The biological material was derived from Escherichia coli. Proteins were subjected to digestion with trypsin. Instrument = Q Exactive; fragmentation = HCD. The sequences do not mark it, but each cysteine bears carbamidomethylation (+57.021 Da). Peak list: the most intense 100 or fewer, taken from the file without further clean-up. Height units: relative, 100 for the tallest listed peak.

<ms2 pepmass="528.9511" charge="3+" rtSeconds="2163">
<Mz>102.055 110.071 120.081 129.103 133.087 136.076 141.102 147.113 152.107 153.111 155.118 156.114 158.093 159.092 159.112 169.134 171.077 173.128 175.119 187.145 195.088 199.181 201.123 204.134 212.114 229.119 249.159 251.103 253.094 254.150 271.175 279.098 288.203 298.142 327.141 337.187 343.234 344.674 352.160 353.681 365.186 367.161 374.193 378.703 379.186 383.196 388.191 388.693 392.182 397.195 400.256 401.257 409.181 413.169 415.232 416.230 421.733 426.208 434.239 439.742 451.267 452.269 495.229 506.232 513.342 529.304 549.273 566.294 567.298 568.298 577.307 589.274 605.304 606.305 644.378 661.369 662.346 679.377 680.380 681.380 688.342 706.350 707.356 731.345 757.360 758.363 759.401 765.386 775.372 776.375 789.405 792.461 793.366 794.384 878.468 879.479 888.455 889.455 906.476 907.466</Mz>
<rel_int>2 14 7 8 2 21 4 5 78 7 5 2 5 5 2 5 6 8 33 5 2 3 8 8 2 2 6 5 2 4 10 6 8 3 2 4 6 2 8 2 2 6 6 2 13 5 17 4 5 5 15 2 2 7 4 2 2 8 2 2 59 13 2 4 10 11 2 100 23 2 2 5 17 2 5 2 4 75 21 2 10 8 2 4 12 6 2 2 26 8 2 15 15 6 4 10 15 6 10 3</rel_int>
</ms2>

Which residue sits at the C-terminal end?
That is arginine (R).

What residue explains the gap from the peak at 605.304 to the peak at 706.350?
They sit 101.046 apart, and that matches threonine (T) (residue mass 101.048).

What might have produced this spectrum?
VDHGK[+68.0262]TSLLDYIR
ID confidence: probable, 90%

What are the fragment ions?
imm H	110.071
imm Y	136.076
y1-NH3	158.093
int. SL-CO	173.128
y1	175.119
int. HG	195.088
int. SL	201.123
int. LD	229.119
int. DY-CO	251.103
int. DH	253.094
int. GK[+68.0262]	254.150
y2-NH3	271.175
int. DY	279.098
y2	288.203
b6-H2O 2+	344.674
b3	352.160
b6 2+	353.681
b7-H2O 2+	388.191
b7-H2O 2+ M+1	388.693
int. LDY	392.182
b7 2+	397.195
b4	409.181
y3-NH3	434.239
y3	451.267
y3 M+1	452.269
int. DHGK[+68.0262]	506.232
y4	566.294
y4 M+1	567.298
y4 M+2	568.298
a5	577.307
b5	605.304
b5 M+1	606.305
y5-H2O	661.369
y5-NH3	662.346
y5	679.377
y5 M+1	680.380
y5 M+2	681.380
b6-H2O	688.342
b6	706.350
b6 M+1	707.356
b7-H2O	775.372
b7-H2O M+1	776.375
y6	792.461
a8	878.468
b8-H2O	888.455
b8-H2O M+1	889.455
b8	906.476

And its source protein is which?
Translation initiation factor IF-2 (infB, P0A706), residues 400 to 412.

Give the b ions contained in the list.
b3, b4, b5, b6, b7 and b8.

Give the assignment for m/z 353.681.
At m/z 353.681 the ion is b6 2+, which denotes the first 6 residues (VDHGKT), charge 2+.

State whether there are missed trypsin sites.
No, none.